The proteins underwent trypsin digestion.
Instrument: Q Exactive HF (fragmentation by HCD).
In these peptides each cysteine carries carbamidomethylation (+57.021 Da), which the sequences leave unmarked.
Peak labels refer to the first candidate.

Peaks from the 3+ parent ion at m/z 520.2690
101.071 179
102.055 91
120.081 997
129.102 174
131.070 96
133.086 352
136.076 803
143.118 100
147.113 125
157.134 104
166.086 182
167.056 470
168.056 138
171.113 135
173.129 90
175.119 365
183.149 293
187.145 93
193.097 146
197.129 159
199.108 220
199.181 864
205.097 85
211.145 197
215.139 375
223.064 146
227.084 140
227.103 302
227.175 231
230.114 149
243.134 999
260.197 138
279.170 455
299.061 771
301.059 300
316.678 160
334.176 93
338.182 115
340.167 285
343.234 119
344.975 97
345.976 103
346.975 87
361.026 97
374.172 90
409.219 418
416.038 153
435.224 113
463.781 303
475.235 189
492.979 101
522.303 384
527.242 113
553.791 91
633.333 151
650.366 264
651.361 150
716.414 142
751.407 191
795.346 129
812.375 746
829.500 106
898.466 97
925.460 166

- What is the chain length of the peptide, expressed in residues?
  It has 13 residues.

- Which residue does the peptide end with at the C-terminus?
  R = arginine.

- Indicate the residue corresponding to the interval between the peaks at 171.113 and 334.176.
  Observed difference: 163.063. Matching residue: tyrosine (Y). Residue mass: 163.063.

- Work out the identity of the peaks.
  y1 +R: 175.119
y2 +Y: 338.182
y3 +A: 409.219
y4 +L: 522.303
y5 +Q: 650.366
y6 +T: 751.407
b2 +LG: 171.113
b3 +Y: 334.176
b4 +T: 435.224
y5-NH3: 633.333
y9-H2O^2+: 553.791
a2: 143.118
internal-PEF: 374.172
imm. Q: 101.071
imm. E: 102.055
imm. F: 120.081
imm. Y: 136.076

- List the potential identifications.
  1. LGYTPEFTQLAYR 0.99